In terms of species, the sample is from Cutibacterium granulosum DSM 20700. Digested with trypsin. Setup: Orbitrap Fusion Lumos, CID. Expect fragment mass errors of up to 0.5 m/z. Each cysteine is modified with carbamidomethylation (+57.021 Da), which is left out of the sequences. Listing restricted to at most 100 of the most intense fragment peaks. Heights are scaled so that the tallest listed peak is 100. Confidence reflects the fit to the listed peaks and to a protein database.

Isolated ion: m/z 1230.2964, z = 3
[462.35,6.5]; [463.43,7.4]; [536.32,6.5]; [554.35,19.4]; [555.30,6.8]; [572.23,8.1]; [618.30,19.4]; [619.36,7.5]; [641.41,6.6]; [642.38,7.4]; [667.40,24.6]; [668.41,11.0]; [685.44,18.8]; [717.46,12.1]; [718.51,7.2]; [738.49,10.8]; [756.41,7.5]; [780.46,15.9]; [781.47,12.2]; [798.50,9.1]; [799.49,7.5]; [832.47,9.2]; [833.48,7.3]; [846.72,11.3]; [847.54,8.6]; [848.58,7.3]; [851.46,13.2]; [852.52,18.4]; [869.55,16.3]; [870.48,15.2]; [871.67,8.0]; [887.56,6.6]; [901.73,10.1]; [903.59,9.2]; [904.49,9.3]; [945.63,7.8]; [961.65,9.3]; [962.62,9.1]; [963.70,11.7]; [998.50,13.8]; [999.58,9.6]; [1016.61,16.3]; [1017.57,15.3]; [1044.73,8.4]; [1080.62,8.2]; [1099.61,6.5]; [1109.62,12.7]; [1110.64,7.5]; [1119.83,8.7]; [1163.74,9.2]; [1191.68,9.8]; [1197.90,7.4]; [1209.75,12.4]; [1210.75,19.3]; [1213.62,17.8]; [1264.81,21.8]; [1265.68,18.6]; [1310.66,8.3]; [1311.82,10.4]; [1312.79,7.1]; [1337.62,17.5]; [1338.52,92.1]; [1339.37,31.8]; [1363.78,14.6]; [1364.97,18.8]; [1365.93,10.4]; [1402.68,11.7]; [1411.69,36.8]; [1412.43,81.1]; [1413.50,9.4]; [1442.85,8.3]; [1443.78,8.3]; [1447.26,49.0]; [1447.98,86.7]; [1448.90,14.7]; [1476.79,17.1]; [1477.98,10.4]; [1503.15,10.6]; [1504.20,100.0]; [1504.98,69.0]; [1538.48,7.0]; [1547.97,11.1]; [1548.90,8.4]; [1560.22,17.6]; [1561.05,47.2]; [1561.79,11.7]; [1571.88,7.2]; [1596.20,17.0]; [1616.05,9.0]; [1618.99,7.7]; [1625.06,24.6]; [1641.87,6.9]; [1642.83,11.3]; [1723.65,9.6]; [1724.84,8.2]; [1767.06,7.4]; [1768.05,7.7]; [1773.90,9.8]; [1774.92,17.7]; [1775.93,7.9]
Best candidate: LGEGSGAILAFPIVQAAAHIMAEMTTFDEVGVTDVK
Probability correct: 0.90
Modifications: none | Formula: C164H262N40O52S2 | Mass error: +3.9 ppm | Matched intensity: 20% | Backbone bonds with an ion: 13 of 35 | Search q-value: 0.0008 | Protein match: Nicotinate-nucleotide--dimethylbenzimidazole phosphoribosyltransferase (cobT, U1GED3) | Position in protein: 328-363 | Residues the ladder does not order: L1-A7, P12-M21, A22-M24, T26-F27, G31-V32, T33-K36
Annotation: y4 462.35, b7-H2O 554.35, b7-H2O 13C 555.30, b7 572.23, y6 618.30, y6 13C 619.36, b8-H2O 667.40, b8-H2O 13C 668.41, b8 685.44, y7 717.46, y7 13C 718.51, b9-H2O 780.46, b9 798.50, y8 846.72, b10-H2O 851.46, b10 869.55, y9 961.65, b11 1016.61, y11-H2O 1191.68, y11 1209.75, y12 1310.66, y25^2 1337.62, b27^2 1364.97, y28^2 1503.15, y15 1641.87